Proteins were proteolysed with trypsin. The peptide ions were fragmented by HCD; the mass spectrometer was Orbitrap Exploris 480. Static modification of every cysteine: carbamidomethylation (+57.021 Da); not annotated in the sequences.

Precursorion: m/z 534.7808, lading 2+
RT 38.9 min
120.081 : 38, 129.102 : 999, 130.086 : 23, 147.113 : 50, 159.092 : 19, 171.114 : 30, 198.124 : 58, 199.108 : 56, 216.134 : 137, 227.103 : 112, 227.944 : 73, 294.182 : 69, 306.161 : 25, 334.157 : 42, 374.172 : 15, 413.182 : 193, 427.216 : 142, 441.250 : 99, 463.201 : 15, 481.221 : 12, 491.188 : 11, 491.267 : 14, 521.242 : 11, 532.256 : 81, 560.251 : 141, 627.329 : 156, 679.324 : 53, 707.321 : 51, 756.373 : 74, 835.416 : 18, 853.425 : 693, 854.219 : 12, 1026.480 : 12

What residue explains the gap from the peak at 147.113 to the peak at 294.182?
The distance between the peaks is 147.069, which fits the residue mass of phenylalanine (F), 147.068.

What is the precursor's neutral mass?
1067.547 Da = 2 × (m/z − 1.00728).

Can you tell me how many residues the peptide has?
Length: 8 residues.

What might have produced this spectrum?
  SKPEWFFK	99%

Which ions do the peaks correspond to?
120.081 = F immonium | 129.102 = y1-H2O | 130.086 = y1-NH3 | 147.113 = y1 | 159.092 = W immonium | 198.124 = b2-H2O | 199.108 = b2-NH3 | 216.134 = b2 | 227.103 = int(PE) | 294.182 = y2 | 306.161 = int(WF-CO) | 334.157 = int(WF) | 413.182 = int(PEW) | 427.216 = y6^2+ | 441.250 = y3 | 463.201 = int(EWF) | 481.221 = int(WFF) | 491.267 = y7^2+ | 560.251 = int(PEWF) | 627.329 = y4 | 707.321 = int(PEWFF) | 756.373 = y5 | 835.416 = y6-H2O | 853.425 = y6